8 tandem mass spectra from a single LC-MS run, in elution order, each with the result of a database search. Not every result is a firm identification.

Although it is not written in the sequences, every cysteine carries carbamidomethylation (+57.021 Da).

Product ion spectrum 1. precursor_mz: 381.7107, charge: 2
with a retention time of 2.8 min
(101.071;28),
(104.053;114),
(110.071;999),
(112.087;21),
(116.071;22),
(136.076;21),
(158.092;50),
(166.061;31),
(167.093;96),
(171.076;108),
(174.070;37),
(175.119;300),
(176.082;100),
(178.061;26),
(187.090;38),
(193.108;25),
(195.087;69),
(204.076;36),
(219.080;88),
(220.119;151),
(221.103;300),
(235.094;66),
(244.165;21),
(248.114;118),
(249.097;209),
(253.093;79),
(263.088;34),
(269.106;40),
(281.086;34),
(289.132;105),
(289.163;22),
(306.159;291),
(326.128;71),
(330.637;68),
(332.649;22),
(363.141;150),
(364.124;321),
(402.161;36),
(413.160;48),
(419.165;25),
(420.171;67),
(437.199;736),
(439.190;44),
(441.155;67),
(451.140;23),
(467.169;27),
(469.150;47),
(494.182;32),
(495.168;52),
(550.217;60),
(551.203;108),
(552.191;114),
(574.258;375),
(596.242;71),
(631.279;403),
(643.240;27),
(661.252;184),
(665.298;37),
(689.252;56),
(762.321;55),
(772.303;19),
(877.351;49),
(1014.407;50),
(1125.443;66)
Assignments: no assignments
Proposed sequence: none found

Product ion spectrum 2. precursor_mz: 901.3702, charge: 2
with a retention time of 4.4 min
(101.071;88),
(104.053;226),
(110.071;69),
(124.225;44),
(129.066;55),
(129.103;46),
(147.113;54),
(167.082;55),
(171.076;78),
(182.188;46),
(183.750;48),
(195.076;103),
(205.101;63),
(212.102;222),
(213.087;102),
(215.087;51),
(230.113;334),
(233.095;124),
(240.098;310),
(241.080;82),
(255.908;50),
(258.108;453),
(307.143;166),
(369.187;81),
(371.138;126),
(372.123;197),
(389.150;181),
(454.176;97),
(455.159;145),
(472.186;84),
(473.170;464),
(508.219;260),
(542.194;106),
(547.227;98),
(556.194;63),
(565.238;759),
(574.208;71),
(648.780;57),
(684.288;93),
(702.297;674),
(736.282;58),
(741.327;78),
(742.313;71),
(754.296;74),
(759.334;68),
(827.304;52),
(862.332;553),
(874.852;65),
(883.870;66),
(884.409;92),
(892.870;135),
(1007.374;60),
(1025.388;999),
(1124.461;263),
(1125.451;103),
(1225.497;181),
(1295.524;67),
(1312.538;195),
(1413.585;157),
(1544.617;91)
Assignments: y1 at 147.113, y2 at 307.143, y5 at 508.219, y6 at 565.238, y7 at 702.297, y8 at 862.332, y9 at 1025.388, y10 at 1124.461, y11 at 1225.497, y12 at 1312.538, y13 at 1413.585, y14 at 1544.617, b2 at 258.108, b3 at 389.150, y1-18 at 129.103, y6-18 at 547.227, y7-18 at 684.288, y9-18 at 1007.374, y12-17 at 1295.524, b2-18 at 240.098, b2-17 at 241.080, b3-18 at 371.138, b3-17 at 372.123, b4-18 at 472.186, b4-17 at 473.170, b7-18 at 759.334, a1 at 101.071, a2 at 230.113, MT-28 internal at 205.101, MT-18 internal at 215.087, MT internal at 233.095, imm(M) at 104.053, imm(H) at 110.071
Proposed sequence: QEMTSTVYCHGGGSCK
Assignment confidence: firm
Calculated monoisotopic mass: 1800.7229 Da; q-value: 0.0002; Stretches of unproven order: Q1-E2, G12-S14

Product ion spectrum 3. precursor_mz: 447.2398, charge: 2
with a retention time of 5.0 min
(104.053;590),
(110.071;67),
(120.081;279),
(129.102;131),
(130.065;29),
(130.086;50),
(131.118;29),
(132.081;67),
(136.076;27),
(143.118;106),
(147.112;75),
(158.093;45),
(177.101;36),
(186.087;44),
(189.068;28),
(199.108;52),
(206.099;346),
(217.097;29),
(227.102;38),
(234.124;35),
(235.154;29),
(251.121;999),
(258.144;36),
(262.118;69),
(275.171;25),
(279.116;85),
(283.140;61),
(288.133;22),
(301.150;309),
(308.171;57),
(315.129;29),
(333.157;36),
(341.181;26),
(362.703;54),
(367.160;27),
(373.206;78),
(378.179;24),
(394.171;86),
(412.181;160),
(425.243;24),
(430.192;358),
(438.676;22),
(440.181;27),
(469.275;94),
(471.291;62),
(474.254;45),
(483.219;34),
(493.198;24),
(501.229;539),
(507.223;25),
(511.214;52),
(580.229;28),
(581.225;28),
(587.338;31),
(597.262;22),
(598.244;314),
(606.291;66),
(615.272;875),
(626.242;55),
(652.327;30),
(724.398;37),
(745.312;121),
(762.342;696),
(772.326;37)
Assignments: no assignments
Proposed sequence: unassigned

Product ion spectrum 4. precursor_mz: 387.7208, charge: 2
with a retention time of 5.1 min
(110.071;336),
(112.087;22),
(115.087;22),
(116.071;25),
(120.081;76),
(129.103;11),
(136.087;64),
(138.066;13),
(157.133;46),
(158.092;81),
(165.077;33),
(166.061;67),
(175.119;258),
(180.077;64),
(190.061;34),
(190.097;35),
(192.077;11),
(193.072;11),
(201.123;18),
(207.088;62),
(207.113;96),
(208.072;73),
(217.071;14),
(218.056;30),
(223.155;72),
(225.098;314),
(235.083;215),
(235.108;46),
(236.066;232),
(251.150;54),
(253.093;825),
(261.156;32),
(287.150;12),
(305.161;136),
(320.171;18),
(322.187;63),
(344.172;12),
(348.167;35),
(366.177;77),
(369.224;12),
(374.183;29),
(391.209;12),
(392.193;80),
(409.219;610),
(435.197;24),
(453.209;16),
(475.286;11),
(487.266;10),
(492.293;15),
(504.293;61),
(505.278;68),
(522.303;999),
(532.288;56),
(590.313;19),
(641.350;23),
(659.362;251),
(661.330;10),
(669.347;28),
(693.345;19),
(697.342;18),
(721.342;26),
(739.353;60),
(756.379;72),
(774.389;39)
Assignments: y2 at 261.156, y4 at 475.286, y5 at 590.313, y1-18 at 129.103, y5-17(2+) at 287.150, a2 at 157.133
Proposed sequence: ALDTLNK
Assignment confidence: tentative

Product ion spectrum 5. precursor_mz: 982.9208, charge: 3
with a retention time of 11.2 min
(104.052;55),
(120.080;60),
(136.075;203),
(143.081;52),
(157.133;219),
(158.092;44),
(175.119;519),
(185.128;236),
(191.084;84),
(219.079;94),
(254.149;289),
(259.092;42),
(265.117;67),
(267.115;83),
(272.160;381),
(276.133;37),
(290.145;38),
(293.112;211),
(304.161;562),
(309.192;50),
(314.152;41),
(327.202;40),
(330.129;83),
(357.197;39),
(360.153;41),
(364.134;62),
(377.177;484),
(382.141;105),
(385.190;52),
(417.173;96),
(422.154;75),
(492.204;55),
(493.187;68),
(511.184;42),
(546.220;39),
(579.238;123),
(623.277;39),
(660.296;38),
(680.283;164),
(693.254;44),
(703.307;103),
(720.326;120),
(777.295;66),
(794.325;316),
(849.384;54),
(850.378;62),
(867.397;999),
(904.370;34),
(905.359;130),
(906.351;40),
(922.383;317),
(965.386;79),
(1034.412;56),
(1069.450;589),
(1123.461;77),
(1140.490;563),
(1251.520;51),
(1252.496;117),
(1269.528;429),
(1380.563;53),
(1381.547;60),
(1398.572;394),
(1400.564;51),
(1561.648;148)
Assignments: no assignments
Proposed sequence: no reliable match

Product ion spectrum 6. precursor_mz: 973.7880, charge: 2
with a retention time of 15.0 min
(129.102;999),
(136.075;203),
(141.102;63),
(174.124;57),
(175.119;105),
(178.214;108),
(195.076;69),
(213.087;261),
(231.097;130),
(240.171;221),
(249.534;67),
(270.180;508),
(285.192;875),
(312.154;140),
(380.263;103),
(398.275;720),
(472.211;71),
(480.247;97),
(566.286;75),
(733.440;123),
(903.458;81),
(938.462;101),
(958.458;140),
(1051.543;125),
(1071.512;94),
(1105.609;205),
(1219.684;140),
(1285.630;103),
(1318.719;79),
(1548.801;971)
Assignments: no assignments
Proposed sequence: no reliable match

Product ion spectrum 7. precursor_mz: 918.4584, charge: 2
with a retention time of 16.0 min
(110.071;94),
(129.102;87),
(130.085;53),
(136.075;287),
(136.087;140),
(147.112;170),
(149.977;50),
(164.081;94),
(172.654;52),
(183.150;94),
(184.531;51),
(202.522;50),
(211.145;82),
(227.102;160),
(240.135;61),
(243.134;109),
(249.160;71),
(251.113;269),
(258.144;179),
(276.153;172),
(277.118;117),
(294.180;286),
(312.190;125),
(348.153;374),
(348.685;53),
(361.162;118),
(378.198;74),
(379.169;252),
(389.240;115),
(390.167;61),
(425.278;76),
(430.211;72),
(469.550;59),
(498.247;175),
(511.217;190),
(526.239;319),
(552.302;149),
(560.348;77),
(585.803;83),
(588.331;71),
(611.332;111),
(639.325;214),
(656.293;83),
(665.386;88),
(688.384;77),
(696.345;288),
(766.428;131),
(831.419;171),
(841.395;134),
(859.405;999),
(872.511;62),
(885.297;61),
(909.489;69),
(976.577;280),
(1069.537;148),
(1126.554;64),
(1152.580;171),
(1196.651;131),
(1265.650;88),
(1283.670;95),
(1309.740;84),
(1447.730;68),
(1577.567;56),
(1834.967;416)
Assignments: no assignments
Proposed sequence: unidentified

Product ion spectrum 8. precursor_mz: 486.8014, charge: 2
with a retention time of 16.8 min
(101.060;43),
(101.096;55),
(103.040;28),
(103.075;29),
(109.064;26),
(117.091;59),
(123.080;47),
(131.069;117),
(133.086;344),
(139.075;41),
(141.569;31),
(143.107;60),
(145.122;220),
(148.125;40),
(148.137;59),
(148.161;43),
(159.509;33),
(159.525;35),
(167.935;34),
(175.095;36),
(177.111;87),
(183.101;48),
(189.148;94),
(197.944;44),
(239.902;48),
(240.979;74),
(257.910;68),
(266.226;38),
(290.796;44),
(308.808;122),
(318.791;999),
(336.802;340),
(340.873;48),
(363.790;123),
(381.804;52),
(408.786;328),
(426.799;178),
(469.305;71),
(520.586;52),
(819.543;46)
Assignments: no assignments
Proposed sequence: unidentified

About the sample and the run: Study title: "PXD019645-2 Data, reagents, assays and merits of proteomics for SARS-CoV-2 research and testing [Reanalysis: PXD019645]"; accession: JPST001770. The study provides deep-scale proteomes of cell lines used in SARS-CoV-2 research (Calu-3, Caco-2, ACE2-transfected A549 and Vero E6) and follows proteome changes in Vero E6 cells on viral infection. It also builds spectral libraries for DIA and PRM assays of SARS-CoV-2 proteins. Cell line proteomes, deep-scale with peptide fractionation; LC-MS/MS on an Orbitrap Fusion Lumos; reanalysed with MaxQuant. The protease here was trypsin. The data come from Orbitrap Fusion Lumos.